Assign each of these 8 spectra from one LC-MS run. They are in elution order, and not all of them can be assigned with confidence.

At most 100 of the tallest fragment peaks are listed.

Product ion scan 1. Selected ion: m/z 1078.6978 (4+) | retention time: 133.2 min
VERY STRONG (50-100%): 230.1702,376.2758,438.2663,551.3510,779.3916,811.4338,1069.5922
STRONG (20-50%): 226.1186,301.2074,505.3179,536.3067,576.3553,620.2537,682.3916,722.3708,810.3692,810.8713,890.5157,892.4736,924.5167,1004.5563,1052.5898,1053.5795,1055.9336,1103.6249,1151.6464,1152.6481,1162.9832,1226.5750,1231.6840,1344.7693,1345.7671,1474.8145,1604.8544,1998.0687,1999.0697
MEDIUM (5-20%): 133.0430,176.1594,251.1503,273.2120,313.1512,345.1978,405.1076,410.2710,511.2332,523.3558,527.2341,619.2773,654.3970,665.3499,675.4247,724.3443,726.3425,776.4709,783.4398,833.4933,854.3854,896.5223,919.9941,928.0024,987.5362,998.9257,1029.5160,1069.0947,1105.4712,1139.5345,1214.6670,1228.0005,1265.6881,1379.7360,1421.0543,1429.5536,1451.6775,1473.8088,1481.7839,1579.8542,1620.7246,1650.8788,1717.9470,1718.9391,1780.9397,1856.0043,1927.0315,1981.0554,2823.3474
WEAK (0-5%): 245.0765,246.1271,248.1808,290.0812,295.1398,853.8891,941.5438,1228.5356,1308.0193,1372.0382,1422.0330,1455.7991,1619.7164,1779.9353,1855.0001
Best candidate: [TMT6plex]-DC[Carbamidomethyl]DGGYRPSPLGDSC[Carbamidomethyl]EDVDEC[Carbamidomethyl]EDPQSSC[Carbamidomethyl]LGGEC[Carbamidomethyl]K[TMT6plex] picked at isotope +3 - 98%
Elemental formula: C165[13C]8H268N46[15N]2O70S5 | Residues the ladder does not order: C2-D3, G4-R7, P8-S9, P10-L11, G12-D13, C15-D17, E20-E22, P24-Q25, S27-C28
Peak annotations: y1 = 376.2758; y2 = 536.3067; y3 = 665.3499; y4 = 722.3708; y5 = 779.3916; y6 = 892.4736; y8 = 1139.5345; y9 = 1226.5750; y11 = 1451.6775; y11^2+ = 726.3425; b1 = 345.1978; b3 = 620.2537; b7^2+ = 527.2341; b9^2+ = 619.2773; b11^2+ = 724.3443; b13 = 1619.7164; b13^2+ = 810.3692; b14^2+ = 853.8891; b17^2+ = 1055.9336; b18^2+ = 1105.4712; b19^2+ = 1162.9832; b22^2+ = 1372.0382; b23^2+ = 1429.5536; b23-NH3^2+ = 1421.0543; int(PQS-H2O) = 295.1398; int(PQS) = 313.1512; int(C[Carbamidomethyl]ED) = 405.1076; imm C(cam) = 133.0430; intact tag = 230.1702; b13^2+ 13C = 810.8713; b14^2+ 13C = 854.3854; b13 13C = 1620.7246

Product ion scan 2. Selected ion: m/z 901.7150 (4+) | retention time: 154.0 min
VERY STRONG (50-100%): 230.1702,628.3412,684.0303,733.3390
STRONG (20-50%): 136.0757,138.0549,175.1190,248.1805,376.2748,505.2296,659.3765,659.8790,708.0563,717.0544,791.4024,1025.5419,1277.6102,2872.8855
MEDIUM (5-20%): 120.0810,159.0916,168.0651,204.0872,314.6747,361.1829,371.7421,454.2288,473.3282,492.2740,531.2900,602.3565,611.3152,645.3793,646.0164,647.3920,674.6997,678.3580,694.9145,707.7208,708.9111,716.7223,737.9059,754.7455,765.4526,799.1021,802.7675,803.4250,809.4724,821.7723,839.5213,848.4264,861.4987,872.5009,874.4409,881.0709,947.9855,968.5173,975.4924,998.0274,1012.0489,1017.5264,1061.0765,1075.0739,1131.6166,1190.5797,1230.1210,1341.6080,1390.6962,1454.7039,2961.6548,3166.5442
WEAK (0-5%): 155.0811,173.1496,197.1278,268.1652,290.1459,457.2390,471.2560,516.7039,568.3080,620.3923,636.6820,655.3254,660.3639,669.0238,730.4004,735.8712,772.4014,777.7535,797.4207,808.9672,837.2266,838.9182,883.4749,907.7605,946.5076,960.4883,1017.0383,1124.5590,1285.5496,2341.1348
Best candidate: [TMT6plex]-C[Carbamidomethyl]DIDIRK[TMT6plex]DLYANNVLSGGTTM[Oxidation]YPGIADR picked at isotope +1 - 99%
Elemental formula: C149[13C]8H254N40[15N]2O50S2 | Residues the ladder does not order: C1-D2, I3-D4, I5-D8, L9-N12, S16-G17, T19-M21, G24-I25
Peak annotations: y1 = 175.1190; y2 = 290.1459; y3 = 361.1829; y5 = 531.2900; y6 = 628.3412; y6^2+ = 314.6747; y7 = 791.4024; y13 = 1341.6080; y14 = 1454.7039; b2 = 505.2296; b4 = 733.3390; b8^2+ = 737.9059; b8^3+ = 492.2740; b12^2+ = 968.5173; b12^3+ = 646.0164; b13^2+ = 1025.5419; b13^3+ = 684.0303; b14^2+ = 1075.0739; b14^3+ = 717.0544; b15^2+ = 1131.6166; b15^3+ = 754.7455; b17^3+ = 802.7675; b18^3+ = 821.7723; y4-NH3 = 457.2390; y6-NH3 = 611.3152; y8-CH4SO = 874.4409; y9-CH4SO = 975.4924; y12-CH4SO = 1190.5797; y13-CH4SO = 1277.6102; y14-CH4SO = 1390.6962; b13-NH3^2+ = 1017.0383; int(PG) = 155.0811; int(PGI) = 268.1652; int(PGIAD) = 454.2288; imm Y = 136.0757; intact tag = 230.1702

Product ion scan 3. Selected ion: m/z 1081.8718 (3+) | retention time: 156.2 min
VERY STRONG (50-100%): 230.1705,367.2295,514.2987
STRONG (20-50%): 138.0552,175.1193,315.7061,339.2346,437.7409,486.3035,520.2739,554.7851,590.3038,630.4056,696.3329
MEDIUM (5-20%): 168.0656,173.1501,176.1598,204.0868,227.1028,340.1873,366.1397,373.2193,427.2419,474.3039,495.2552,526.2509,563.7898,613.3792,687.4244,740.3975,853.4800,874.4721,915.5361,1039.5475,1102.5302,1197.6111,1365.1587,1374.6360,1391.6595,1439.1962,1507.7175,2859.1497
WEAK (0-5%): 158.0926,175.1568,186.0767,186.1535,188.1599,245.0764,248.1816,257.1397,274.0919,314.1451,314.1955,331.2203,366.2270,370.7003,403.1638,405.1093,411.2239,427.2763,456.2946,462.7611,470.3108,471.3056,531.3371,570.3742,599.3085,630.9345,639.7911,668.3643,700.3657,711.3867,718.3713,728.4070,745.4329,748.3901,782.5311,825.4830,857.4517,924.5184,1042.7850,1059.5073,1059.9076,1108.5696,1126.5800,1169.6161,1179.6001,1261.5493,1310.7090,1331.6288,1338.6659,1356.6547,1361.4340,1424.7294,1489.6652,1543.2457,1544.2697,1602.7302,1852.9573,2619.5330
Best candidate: [TMT6plex]-HFPELADSAINAQLDLC[Carbamidomethyl]EDEDVSIRR picked at isotope +1 - 99%
Elemental formula: C135[13C]4H221N38[15N]O48S | Residues the ladder does not order: P3-E4, I10-N11, Q13-D15, C17-E18, S23-I24
Peak annotations: y1 = 175.1193; y2 = 331.2203; y4 = 531.3371; y5 = 630.4056; y5^2+ = 315.7061; y6 = 745.4329; y6^2+ = 373.2193; y7 = 874.4721; y7^2+ = 437.7409; y8^2+ = 495.2552; y10^2+ = 639.7911; y11 = 1391.6595; y11^2+ = 696.3329; y19^2+ = 1102.5302; y24^2+ = 1365.1587; b1 = 367.2295; b2 = 514.2987; b4 = 740.3975; b4^2+ = 370.7003; b5 = 853.4800; b5^2+ = 427.2419; b6 = 924.5184; b6^2+ = 462.7611; b7 = 1039.5475; b7^2+ = 520.2739; b8 = 1126.5800; b8^2+ = 563.7898; b9 = 1197.6111; b9^2+ = 599.3085; b11 = 1424.7294; b12^2+ = 748.3901; y1-NH3 = 158.0926; y2-NH3 = 314.1955; y3-NH3 = 427.2763; y5-NH3 = 613.3792; y6-NH3 = 728.4070; y7-NH3 = 857.4517; y10-NH3 = 1261.5493; y11-NH3 = 1374.6360; y12-NH3 = 1489.6652; y13-NH3 = 1602.7302; b8-H2O = 1108.5696; b8-H2O^2+ = 554.7851; b9-H2O = 1179.6001; b9-H2O^2+ = 590.3038; a1 = 339.2346; a2 = 486.3035; a5 = 825.4830; a9 = 1169.6161; int(PE) = 227.1028; int(ED) = 245.0764; int(NAQ) = 314.1451; int(PEL) = 340.1873; int(LC[Carbamidomethyl]E) = 403.1638; int(C[Carbamidomethyl]ED) = 405.1093; int(PELA) = 411.2239; int(VSIR) = 456.2946; int(PELAD) = 526.2509; intact tag = 230.1705

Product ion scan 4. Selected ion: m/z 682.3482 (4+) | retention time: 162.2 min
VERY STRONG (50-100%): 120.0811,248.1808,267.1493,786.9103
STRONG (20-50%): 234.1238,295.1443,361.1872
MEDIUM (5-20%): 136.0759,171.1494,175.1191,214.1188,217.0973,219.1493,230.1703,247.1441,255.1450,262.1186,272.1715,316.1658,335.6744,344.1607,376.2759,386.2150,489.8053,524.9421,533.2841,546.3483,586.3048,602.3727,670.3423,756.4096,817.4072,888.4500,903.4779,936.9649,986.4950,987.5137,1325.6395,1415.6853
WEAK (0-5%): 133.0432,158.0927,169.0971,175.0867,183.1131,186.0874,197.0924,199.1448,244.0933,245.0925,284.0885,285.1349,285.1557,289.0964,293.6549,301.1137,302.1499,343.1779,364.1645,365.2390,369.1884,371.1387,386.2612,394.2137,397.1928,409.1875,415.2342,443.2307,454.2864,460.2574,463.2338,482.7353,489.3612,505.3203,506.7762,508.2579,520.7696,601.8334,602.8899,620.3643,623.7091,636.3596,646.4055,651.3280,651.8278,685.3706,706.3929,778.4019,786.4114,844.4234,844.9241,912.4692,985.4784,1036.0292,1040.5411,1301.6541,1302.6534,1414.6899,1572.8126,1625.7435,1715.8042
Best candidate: [TMT6plex]-FFVNFVVGQDPGSDVAFHFNPR picked at isotope +1 - 80% / [TMT6plex]-FFVN[Deamidated]FVVGQDPGSDVAFHFNPR - 5%
A deamidated peptide is hard to tell from a heavier isotope of the unmodified one.
Peak annotations for the first candidate: y1 = 175.1191; y2 = 272.1715; y3 = 386.2150; y4 = 533.2841; y5 = 670.3423; y5^2+ = 335.6744; y6 = 817.4072; y7 = 888.4500; y8 = 987.5137; y10^3+ = 397.1928; y1-NH3 = 158.0927; y2-NH3 = 255.1450; y3-NH3 = 369.1884; y12-H2O = 1325.6395; y15-H2O = 1625.7435; int(VGQ) = 285.1557; int(GQD) = 301.1137; int(FVN) = 361.1872; int(VNFV) = 460.2574; int(FVNF) = 508.2579; imm F = 120.0811; intact tag = 230.1703

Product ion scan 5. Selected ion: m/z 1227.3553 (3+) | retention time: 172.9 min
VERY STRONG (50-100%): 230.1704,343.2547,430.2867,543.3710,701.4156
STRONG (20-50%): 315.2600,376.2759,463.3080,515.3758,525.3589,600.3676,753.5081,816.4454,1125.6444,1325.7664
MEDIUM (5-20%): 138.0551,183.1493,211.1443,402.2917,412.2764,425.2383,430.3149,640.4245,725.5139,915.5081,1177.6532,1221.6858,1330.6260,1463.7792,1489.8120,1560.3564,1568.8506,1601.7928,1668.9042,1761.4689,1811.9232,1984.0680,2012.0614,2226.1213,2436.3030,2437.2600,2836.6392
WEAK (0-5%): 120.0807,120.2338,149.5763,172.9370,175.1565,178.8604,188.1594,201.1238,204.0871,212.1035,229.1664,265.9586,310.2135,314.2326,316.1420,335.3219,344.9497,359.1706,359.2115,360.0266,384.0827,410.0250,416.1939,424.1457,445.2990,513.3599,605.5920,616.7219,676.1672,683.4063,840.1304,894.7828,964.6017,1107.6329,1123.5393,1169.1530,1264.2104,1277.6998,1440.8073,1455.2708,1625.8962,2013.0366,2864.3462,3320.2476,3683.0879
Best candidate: [TMT6plex]-ISLPLPNFSSLNLRETNLDSLPLVDTHSK[TMT6plex] picked at isotope +1 - 99%
Elemental formula: C159[13C]8H274N40[15N]2O50 | Residues the ladder does not order: P6-N7, F8-D19, S20-L21, P22-L23
Peak annotations: y1 = 376.2759; y2 = 463.3080; y3 = 600.3676; y4 = 701.4156; y5 = 816.4454; y6 = 915.5081; y8 = 1125.6444; y10 = 1325.7664; y24^2+ = 1463.7792; y26^2+ = 1568.8506; y28^2+ = 1668.9042; b1 = 343.2547; b2 = 430.2867; b3 = 543.3710; b4 = 640.4245; b5 = 753.5081; b7 = 964.6017; b19^2+ = 1177.6532; b21^2+ = 1277.6998; b25^2+ = 1489.8120; y2-H2O = 445.2990; y4-H2O = 683.4063; y8-H2O = 1107.6329; y24-NH3^2+ = 1455.2708; b2-H2O = 412.2764; b3-H2O = 525.3589; a1 = 315.2600; a2 = 402.2917; a3 = 515.3758; a5 = 725.5139; int(LP-CO) = 183.1493; int(SL) = 201.1238; int(LP) = 211.1443; int(PN) = 212.1035; int(PLV) = 310.2135; int(PNF) = 359.1706; int(PLVD) = 425.2383; imm F = 120.0807; intact tag = 230.1704

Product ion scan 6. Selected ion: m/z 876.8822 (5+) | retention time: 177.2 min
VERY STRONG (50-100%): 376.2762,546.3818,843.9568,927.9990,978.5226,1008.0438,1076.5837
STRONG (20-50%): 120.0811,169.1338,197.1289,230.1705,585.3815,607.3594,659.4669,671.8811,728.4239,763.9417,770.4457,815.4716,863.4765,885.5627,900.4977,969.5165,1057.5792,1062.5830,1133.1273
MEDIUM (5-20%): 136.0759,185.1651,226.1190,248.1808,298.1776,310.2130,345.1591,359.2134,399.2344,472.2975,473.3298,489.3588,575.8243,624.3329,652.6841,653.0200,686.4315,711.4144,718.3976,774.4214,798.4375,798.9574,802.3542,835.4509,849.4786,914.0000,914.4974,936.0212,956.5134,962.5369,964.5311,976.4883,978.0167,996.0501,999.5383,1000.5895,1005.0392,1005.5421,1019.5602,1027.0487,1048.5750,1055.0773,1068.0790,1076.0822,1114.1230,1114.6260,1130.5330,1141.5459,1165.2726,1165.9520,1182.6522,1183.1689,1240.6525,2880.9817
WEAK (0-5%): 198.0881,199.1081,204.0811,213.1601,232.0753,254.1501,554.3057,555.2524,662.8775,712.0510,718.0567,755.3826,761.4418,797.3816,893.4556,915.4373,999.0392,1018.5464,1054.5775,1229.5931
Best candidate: [TMT6plex]-ELLTEFGYK[TMT6plex]GEETPVIVGSALC[Carbamidomethyl]ALEGRDPELGLK[TMT6plex] picked at isotope +2 - 99%
Elemental formula: C188[13C]12H324N43[15N]3O60S | Residues the ladder does not order: Y8-K9, G18-S19, G26-R27, P29-E30
Peak annotations: y1 = 376.2762; y2 = 489.3588; y3 = 546.3818; y4 = 659.4669; y6 = 885.5627; y7 = 1000.5895; y9^2+ = 607.3594; y10^2+ = 671.8811; y11^2+ = 728.4239; y12^2+ = 763.9417; y13^2+ = 843.9568; y14^2+ = 900.4977; y15^2+ = 936.0212; y17^2+ = 1008.0438; y18^2+ = 1057.5792; y19^2+ = 1114.1230; b1 = 359.2134; b2 = 472.2975; b3 = 585.3815; b4 = 686.4315; b5 = 815.4716; b6 = 962.5369; b7 = 1019.5602; b9^2+ = 770.4457; b10^2+ = 798.9574; b11^2+ = 863.4765; b12^2+ = 927.9990; b13^2+ = 978.5226; b14^2+ = 1027.0487; b15^2+ = 1076.5837; b16^2+ = 1133.1273; b17^2+ = 1182.6522; b28^3+ = 1165.2726; b30^3+ = 1240.6525; y10-H2O^2+ = 662.8775; y13-NH3^2+ = 835.4509; y17-H2O^2+ = 999.0392; y17-NH3^2+ = 999.5383; y18-H2O^2+ = 1048.5750; b9-H2O^2+ = 761.4418; b13-H2O^2+ = 969.5165; b15-NH3^2+ = 1068.0790; int(PV-CO) = 169.1338; int(VI-CO) = 185.1651; int(PV) = 197.1289; int(TP) = 199.1081; int(C[Carbamidomethyl]A-CO) = 204.0811; int(VI) = 213.1601; int(C[Carbamidomethyl]A) = 232.0753; int(TPV) = 298.1776; int(PVI) = 310.2130; int(ALC[Carbamidomethyl]) = 345.1591; imm F = 120.0811; imm Y = 136.0759; intact tag = 230.1705; y19^2+ 13C = 1114.6260

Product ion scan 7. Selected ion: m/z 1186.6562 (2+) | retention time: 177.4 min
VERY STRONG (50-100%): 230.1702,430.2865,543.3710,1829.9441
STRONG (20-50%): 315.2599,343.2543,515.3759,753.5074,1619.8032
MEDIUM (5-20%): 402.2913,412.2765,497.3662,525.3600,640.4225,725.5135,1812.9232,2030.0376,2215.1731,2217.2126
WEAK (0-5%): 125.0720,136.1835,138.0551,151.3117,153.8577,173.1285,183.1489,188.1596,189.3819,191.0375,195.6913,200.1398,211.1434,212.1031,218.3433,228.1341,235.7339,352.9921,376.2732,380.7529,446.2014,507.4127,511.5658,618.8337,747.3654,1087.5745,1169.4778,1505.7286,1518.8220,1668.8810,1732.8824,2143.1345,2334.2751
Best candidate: [TMT6plex]-ISLPLPNFSSLNLRETNLD - 90%
Elemental formula: C103[13C]4H175N26[15N]O33 | Precursor error: +1.2 ppm | Termini: one end was not made by the enzyme | Residues the ladder does not order: P6-S10, L11-L13, R14-D19
Peak annotations: y6 = 747.3654; y9 = 1087.5745; y14 = 1619.8032; y15 = 1732.8824; y16 = 1829.9441; b1 = 343.2543; b2 = 430.2865; b3 = 543.3710; b4 = 640.4225; b5 = 753.5074; y13-NH3 = 1505.7286; y16-NH3 = 1812.9232; b2-H2O = 412.2765; b3-H2O = 525.3600; a1 = 315.2599; a2 = 402.2913; a3 = 515.3759; a5 = 725.5135; int(LP-CO) = 183.1489; int(LN-CO) = 200.1398; int(LP) = 211.1434; int(PN) = 212.1031; int(LN) = 228.1341; int(PNFS) = 446.2014; intact tag = 230.1702

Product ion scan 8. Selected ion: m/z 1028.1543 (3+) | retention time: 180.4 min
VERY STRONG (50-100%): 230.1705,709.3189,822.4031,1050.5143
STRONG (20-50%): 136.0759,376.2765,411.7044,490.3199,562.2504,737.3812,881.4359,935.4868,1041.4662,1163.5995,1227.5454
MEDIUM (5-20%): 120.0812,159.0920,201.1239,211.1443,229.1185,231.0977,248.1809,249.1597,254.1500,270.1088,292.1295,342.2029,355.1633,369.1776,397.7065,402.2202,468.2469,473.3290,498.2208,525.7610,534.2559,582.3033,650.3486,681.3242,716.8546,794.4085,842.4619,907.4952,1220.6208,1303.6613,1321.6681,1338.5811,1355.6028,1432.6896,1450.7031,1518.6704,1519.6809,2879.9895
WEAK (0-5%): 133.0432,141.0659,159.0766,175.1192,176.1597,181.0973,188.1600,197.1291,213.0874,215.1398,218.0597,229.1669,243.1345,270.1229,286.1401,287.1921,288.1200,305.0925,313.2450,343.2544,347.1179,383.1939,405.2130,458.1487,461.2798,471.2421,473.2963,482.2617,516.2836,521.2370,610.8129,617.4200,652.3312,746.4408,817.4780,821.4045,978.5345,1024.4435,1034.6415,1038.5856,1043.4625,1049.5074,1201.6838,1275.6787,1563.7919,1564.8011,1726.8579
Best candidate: [TMT6plex]-GDC[Carbamidomethyl]FIIDLGTEIYQWC[Carbamidomethyl]GSSC[Carbamidomethyl]NK[TMT6plex] picked at isotope +1 - 98%
Elemental formula: C128[13C]8H207N31[15N]2O42S3 | Residues the ladder does not order: G17-S18
Peak annotations: y1 = 376.2765; y2 = 490.3199; y3 = 650.3486; y4 = 737.3812; y6 = 881.4359; y7 = 1041.4662; y7^2+ = 521.2370; y8 = 1227.5454; y9 = 1355.6028; y10 = 1518.6704; b1 = 287.1921; b2 = 402.2202; b3 = 562.2504; b4 = 709.3189; b5 = 822.4031; b6 = 935.4868; b7 = 1050.5143; b8 = 1163.5995; b9 = 1220.6208; b10 = 1321.6681; b11 = 1450.7031; b12 = 1563.7919; b13 = 1726.8579; y2-NH3 = 473.2963; y7-NH3 = 1024.4435; y9-NH3 = 1338.5811; b10-H2O = 1303.6613; b11-H2O = 1432.6896; a3 = 534.2559; a4 = 681.3242; a5 = 794.4085; a6 = 907.4952; int(GT-H2O) = 141.0659; int(GT) = 159.0766; int(ID-CO) = 201.1239; int(TE-H2O) = 213.0874; int(EI-CO) = 215.1398; int(C[Carbamidomethyl]G) = 218.0597; int(ID) = 229.1185; int(TE) = 231.0977; int(EI) = 243.1345; int(GTE-H2O) = 270.1088; int(DLG) = 286.1401; int(GTE) = 288.1200; int(YQ) = 292.1295; int(C[Carbamidomethyl]GS) = 305.0925; int(IID) = 342.2029; int(WC[Carbamidomethyl]) = 347.1179; int(IYQ) = 405.2130; imm F = 120.0812; imm C(cam) = 133.0432; imm Y = 136.0759; imm W = 159.0920; intact tag = 230.1705; y10 13C = 1519.6809; b12 13C = 1564.8011

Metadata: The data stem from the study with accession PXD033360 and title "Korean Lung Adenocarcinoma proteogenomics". Sample organism: Homo sapiens. Recorded for this sample: material: lung tissue; clinical group: never-smoker lung adenocarcinoma without EGFR or ALK alteration; extract: tryptic peptides, high-pH reversed-phase fraction, global proteome; fraction: 22. Enzymatic digestion was performed using trypsin. Fragment spectra were generated by HCD and measured on Q Exactive.